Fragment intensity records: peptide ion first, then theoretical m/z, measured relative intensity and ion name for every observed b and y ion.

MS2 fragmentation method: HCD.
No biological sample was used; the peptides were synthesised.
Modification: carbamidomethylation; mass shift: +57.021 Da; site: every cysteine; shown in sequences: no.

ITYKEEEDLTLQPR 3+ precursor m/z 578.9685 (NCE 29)
175.119 0.070 [y1]
215.139 0.270 [b2]
257.161 0.040 [y4^2]
272.172 0.410 [y2]
307.685 0.040 [y5^2]
400.230 0.450 [y3]
504.730 0.100 [b8^2]
513.314 0.750 [y4]
561.272 0.020 [b9^2]
611.796 0.060 [b10^2]
614.362 1.000 [y5]
635.340 0.040 [b5]
679.352 0.140 [y11^2]
727.446 0.170 [y6]
760.883 0.230 [y12^2]
764.383 0.050 [b6]
811.407 0.240 [y13^2]
842.473 0.130 [y7]
893.425 0.060 [b7]
971.516 0.060 [y8]
1008.452 0.520 [b8]
1100.558 0.070 [y9]
1121.536 0.100 [b9]
1222.584 0.040 [b10]
1229.601 0.150 [y10]

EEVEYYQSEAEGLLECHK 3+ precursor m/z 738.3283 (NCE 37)
147.113 0.140 [y1]
259.092 1.000 [b2]
284.172 0.530 [y2]
358.161 0.170 [b3]
428.721 0.070 [y7^2]
444.202 0.840 [y3]
487.203 0.110 [b4]
528.761 0.050 [y9^2]
573.245 0.580 [y4]
636.798 0.060 [y11^2]
650.267 0.060 [b5]
686.329 0.620 [y5]
700.827 0.030 [y12^2]
782.359 0.040 [y13^2]
799.413 0.170 [y6]
813.330 0.030 [b6]
856.435 0.810 [y7]
928.412 0.030 [y15^2]
985.477 0.390 [y8]
1056.514 0.480 [y9]
1185.557 0.180 [y10]
1272.589 0.690 [y11]
1400.647 0.080 [y12]
1563.711 0.040 [y13]

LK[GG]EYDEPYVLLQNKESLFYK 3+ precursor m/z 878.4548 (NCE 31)
147.113 0.300 [y1]
310.176 0.460 [y2]
356.229 0.350 [b2]
446.706 0.020 [b6^2]
457.245 0.270 [y3]
485.272 0.340 [b3]
495.232 0.240 [b7^2]
514.774 0.040 [y8^2]
576.764 0.120 [b8^2]
578.803 0.050 [y9^2]
626.298 0.140 [b9^2]
635.346 0.150 [y10^2]
648.335 0.070 [b4]
657.361 0.170 [y5]
682.840 0.040 [b10^2]
691.888 0.200 [y11^2]
741.422 0.090 [y12^2]
763.362 0.120 [b5]
786.403 0.190 [y6]
803.412 0.050 [b12^2]
822.953 0.030 [y13^2]
860.433 0.040 [b13^2]
871.480 0.850 [y14^2]
892.405 0.420 [b6]
914.498 0.170 [y7]
936.001 0.210 [y15^2]
993.515 0.360 [y16^2]
1028.541 0.330 [y8]
1032.518 0.030 [b16^2]
1075.046 0.570 [y17^2]
1139.568 1.000 [y18^2]
1152.521 0.250 [b8]
1156.600 0.400 [y9]
1162.594 0.040 [b18^2]
1251.589 0.210 [b9]
1260.636 0.040 [y19^2]
1269.684 0.400 [y10]
1364.673 0.100 [b10]
1382.768 0.390 [y11]
1481.836 0.090 [y12]
1644.900 0.030 [y13]
1741.952 0.070 [y14]

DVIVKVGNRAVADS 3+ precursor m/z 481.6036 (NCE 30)
106.050 0.620 [y1]
215.103 0.760 [b2]
221.077 0.240 [y2]
292.114 0.040 [y3]
328.187 0.370 [b3]
427.255 0.080 [b4]
508.778 0.890 [y10^2]
555.350 0.040 [b5]
558.312 0.400 [y11^2]
576.348 0.060 [b11^2]
611.867 0.110 [b12^2]
614.854 1.000 [y12^2]
618.321 0.040 [y6]
669.380 0.370 [b13^2]
732.363 0.040 [y7]
789.385 0.470 [y8]
888.453 0.520 [y9]
1016.548 0.250 [y10]

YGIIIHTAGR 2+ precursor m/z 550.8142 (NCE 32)
175.119 0.070 [y1]
221.092 0.240 [b2]
232.140 0.030 [y2]
271.146 0.230 [y5^2]
303.178 0.080 [y3]
327.688 0.150 [y6^2]
334.176 0.550 [b3]
384.230 0.240 [y7^2]
404.225 0.340 [y4]
440.772 0.130 [y8^2]
447.260 0.190 [b4]
469.283 0.220 [y9^2]
541.284 1.000 [y5]
560.344 0.010 [b5]
654.368 0.970 [y6]
697.403 0.030 [b6]
767.452 0.600 [y7]
880.536 0.070 [y8]
937.558 0.130 [y9]

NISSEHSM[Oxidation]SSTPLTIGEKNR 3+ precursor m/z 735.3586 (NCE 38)
175.119 0.310 [y1]
228.134 0.240 [b2]
289.162 0.090 [y2]
302.164 0.040 [y5^2]
315.166 0.110 [b3]
358.706 0.040 [y6^2]
409.230 0.110 [y7^2]
417.257 0.230 [y3]
465.772 0.040 [y8^2]
514.298 0.230 [y9^2]
546.299 0.110 [y4]
603.321 1.000 [y5]
668.300 0.100 [b6]
716.405 0.520 [y6]
755.332 0.100 [b7]
817.453 0.960 [y7]
930.537 0.270 [y8]
988.971 0.030 [y18^2]
989.399 0.090 [b9]
1027.589 0.730 [y9]
1128.637 0.040 [y10]
1302.701 0.090 [y12]

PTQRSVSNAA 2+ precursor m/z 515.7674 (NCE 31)
161.092 0.220 [y2]
199.108 0.190 [b2]
335.188 0.120 [b6^2]
362.167 0.100 [y4]
378.704 0.190 [b7^2]
435.725 0.910 [b8^2]
467.241 0.170 [y9^2]
471.244 0.580 [b9^2]
669.368 0.350 [b6]
756.400 0.250 [b7]
832.427 0.240 [y8]
870.443 0.540 [b8]
933.475 1.000 [y9]

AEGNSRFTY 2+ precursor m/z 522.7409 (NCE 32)
182.081 0.160 [y1]
201.087 0.270 [b2]
258.108 0.020 [b3]
283.129 0.050 [y2]
586.298 0.030 [y4]
615.284 0.050 [b6]
673.330 0.140 [y5]
762.353 0.030 [b7]
787.373 0.100 [y6]
844.395 1.000 [y7]
863.401 0.060 [b8]
973.437 0.070 [y8]

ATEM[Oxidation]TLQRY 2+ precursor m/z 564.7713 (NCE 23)
173.092 0.412 [b2]
182.081 0.471 [y1]
302.135 0.118 [b3]
338.182 0.824 [y2]
414.208 0.118 [y6^2]
449.170 0.235 [b4]
466.241 0.882 [y3]
474.234 0.882 [b8^2]
478.729 1.000 [y7^2]
529.253 0.647 [y8^2]
550.218 0.118 [b5]
579.325 0.588 [y4]
663.302 0.235 [b6]
680.373 0.765 [y5]
791.360 0.235 [b7]
827.408 0.824 [y6]
947.461 0.118 [b8]
956.451 0.882 [y7]